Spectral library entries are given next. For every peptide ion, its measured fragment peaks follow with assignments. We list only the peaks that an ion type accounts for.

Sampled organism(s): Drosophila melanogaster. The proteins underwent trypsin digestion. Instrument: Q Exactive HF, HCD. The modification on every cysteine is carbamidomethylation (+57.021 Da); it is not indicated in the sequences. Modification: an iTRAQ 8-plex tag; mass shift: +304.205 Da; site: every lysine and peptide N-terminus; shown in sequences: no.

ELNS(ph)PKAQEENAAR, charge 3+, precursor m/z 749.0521
101.070[14%] (Q immonium), 102.054[12%] (E immonium), 112.086[11%] (R-NH3 immonium)
158.091[24%] (y1-NH3), 159.102[32%] (y3++), 175.117[100%] (y1)
229.128[9%] (y2-NH3), 246.154[12%] (y2), 317.193[9%] (y3)
431.230[26%] (y4), 434.250[72%] (b1), 547.334[15%] (b2)
560.277[12%] (y5), 661.373[14%] (b3), 700.372[25%] (y10-H2O++)
700.880[26%] (y10-NH3++), 709.380[12%] (y10++), 730.397[49%] (b4-H3PO4)
888.403[41%] (y8)
Est. probability: 99%

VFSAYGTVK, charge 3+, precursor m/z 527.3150
136.074[100%] (Y immonium), 305.208[15%] (cleaved tag), 404.274[32%] (b1)
451.311[53%] (y1), 550.377[6%] (y2), 551.339[4%] (b2)
620.356[13%] (b3-H2O), 638.370[10%] (b3), 709.406[13%] (b4)
Est. probability: 99%

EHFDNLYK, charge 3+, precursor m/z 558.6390
110.071[100%] (H immonium), 136.075[25%] (Y immonium), 286.157[6%] (b2++)
305.207[14%] (cleaved tag), 417.207[6%] (b4++), 434.250[48%] (b1)
451.313[35%] (y1), 571.306[18%] (b2), 614.374[13%] (y2)
Est. probability: 95%